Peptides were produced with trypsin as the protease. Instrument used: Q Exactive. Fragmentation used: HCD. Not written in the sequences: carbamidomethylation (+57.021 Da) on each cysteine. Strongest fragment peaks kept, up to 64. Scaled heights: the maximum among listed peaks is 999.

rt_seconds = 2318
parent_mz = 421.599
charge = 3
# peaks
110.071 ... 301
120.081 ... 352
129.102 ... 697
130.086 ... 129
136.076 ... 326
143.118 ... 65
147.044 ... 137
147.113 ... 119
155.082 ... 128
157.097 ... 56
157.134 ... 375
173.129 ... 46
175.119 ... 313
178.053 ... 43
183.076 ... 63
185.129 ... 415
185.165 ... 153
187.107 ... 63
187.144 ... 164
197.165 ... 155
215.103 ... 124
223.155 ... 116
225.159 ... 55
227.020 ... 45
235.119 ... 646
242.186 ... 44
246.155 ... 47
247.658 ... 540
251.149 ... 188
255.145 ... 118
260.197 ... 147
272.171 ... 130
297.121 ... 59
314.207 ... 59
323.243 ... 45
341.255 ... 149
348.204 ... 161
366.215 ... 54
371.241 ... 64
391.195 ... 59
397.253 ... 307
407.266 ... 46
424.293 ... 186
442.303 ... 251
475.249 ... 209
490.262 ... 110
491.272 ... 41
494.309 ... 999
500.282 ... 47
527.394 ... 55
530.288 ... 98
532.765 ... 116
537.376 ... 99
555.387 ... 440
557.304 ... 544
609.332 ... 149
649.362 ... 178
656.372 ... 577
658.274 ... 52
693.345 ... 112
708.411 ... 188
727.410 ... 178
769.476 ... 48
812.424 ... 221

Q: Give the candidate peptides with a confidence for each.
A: {"KLVTIVDPHIK": "confident, 99%"}

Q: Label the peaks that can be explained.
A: {"110.071": "H immonium", "129.102": "y1-H2O", "130.086": "y1-NH3", "147.113": "y1", "225.159": "b2-NH3", "242.186": "b2", "247.658": "y4++", "260.197": "y2", "314.207": "internal-LVT", "323.243": "b3-H2O", "341.255": "b3", "348.204": "internal-PHI", "397.253": "y3", "424.293": "b4-H2O", "442.303": "b4", "494.309": "y4", "527.394": "a5", "537.376": "b5-H2O", "555.387": "b5", "609.332": "y5", "708.411": "y6", "769.476": "b7"}
Looks chimeric with: LAVGEVPR (2+, m/z 420.75): y1 175.119, b2 185.129, y2 272.171, y3 371.241, y4 500.282, y5 557.304, y6 656.372, y7 727.410